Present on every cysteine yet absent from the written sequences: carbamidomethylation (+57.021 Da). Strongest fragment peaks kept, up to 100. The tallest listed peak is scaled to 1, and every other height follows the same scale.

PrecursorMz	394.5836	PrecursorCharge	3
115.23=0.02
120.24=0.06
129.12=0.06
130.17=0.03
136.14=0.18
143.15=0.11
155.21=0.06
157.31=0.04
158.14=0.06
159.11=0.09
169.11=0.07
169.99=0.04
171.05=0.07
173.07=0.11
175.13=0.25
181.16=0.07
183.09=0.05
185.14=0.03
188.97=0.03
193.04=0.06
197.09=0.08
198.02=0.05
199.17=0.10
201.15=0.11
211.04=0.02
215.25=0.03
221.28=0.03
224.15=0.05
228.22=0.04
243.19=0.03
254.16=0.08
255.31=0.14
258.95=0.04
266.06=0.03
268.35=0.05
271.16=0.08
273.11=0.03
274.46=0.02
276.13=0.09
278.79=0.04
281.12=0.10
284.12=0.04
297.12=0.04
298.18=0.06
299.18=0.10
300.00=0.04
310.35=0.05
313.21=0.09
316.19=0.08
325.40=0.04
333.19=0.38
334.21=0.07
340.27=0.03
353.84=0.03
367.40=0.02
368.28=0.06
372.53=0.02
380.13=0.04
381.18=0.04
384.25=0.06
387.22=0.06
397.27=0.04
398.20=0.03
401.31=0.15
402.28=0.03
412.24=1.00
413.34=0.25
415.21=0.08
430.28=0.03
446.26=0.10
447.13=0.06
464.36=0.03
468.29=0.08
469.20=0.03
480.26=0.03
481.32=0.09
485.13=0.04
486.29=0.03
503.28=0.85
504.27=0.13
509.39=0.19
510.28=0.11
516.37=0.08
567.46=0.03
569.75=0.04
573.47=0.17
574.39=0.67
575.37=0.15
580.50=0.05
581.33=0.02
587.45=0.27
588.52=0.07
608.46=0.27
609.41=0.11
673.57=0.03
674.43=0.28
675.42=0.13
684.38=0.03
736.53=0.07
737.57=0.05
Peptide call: KAVLPVAGLGTR
Estimated confidence: near certain
Precursor mass error: -0.2 ppm | Bonds covered: 9 of 11 | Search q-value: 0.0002 | Protein: UTP--glucose-1-phosphate uridylyltransferase (galU, A0A2N9AP30) | Residues: 11-22 | Organism: Methylorubrum extorquens | Precursor neutral mass: 1180.729 Da | Order taken from the database: K1-V3
Matched peaks: y1 175.13, b5(2+) 255.31, y2 276.13, b3-18 281.12, b3 299.18, y3-17 316.19, y3 333.19, b4 412.24, b4 iso1 413.34, y4 446.26, a5 481.32, y5 503.28, b5 509.39, y6 574.39, y6 iso1 575.37, b6 608.46, b6 iso1 609.41, b8 736.53

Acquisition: The sample is from Methylorubrum extorquens PA1. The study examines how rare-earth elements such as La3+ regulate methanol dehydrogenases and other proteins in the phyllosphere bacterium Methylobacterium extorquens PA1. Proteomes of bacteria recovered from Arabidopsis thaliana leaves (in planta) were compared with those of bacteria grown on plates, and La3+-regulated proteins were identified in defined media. Recorded for this sample: strain: PA1; material: bacterial cells. Proteins were subjected to digestion with trypsin. Instrument and fragmentation method: Orbitrap Fusion, HCD. Fragment masses are of low resolution, good to about 0.5 m/z.